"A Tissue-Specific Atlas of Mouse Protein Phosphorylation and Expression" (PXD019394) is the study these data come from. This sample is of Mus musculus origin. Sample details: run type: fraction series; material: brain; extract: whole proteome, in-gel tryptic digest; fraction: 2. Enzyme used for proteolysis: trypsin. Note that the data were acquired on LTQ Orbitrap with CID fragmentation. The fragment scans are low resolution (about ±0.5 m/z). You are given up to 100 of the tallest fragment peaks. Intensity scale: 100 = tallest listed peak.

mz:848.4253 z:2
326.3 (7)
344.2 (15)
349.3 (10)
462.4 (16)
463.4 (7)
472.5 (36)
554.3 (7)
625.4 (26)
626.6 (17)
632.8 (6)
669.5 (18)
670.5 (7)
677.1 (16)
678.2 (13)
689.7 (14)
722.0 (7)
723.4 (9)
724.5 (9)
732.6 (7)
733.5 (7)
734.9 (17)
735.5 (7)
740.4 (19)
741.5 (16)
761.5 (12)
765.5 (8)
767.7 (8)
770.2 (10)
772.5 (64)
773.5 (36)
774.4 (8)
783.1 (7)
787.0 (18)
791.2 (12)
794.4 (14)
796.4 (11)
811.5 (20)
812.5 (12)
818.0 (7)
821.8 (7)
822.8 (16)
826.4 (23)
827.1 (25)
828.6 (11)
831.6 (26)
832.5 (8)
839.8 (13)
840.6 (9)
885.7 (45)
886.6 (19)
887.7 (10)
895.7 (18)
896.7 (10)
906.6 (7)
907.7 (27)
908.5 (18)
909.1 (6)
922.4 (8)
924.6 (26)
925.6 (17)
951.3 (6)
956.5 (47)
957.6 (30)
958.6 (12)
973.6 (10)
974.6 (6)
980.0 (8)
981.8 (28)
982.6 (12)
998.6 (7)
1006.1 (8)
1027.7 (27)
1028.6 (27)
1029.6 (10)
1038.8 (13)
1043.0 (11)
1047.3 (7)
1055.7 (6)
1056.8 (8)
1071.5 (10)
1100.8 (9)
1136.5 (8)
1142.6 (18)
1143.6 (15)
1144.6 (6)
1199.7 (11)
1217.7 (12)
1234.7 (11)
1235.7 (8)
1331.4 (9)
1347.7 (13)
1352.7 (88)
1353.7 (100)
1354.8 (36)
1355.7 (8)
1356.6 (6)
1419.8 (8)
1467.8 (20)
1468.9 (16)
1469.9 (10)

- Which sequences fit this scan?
  1. NNDPLDAAIFYLAMK [0.99]

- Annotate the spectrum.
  {"326.3": "b3-18", "344.2": "b3", "349.3": "y3", "462.4": "y4", "463.4": "y4+i", "554.3": "b5", "625.4": "y5", "669.5": "b6", "670.5": "b6+i", "677.1": "y12^2", "723.4": "b7-17", "740.4": "b7", "772.5": "y6", "773.5": "y6+i", "794.4": "b8-17", "811.5": "b8", "812.5": "b8+i", "839.8": "prec-18^2", "885.7": "y7", "886.6": "y7+i", "906.6": "b9-18", "924.6": "b9", "925.6": "b9+i", "956.5": "y8", "957.6": "y8+i", "1027.7": "y9", "1071.5": "b10", "1142.6": "y10", "1143.6": "y10+i", "1217.7": "b11-17", "1234.7": "b11", "1235.7": "b11+i", "1347.7": "b12", "1352.7": "y12", "1467.8": "y13", "1468.9": "y13+i"}

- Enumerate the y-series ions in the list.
  y3, y4, y5, y6, y7, y8, y9, y10, y12 and y13.

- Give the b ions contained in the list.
  b3, b5, b6, b7, b8, b9, b10, b11 and b12.

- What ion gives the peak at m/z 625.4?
  Identity of m/z 625.4: y5 - the last 5 residues (YLAMK), charge 1+.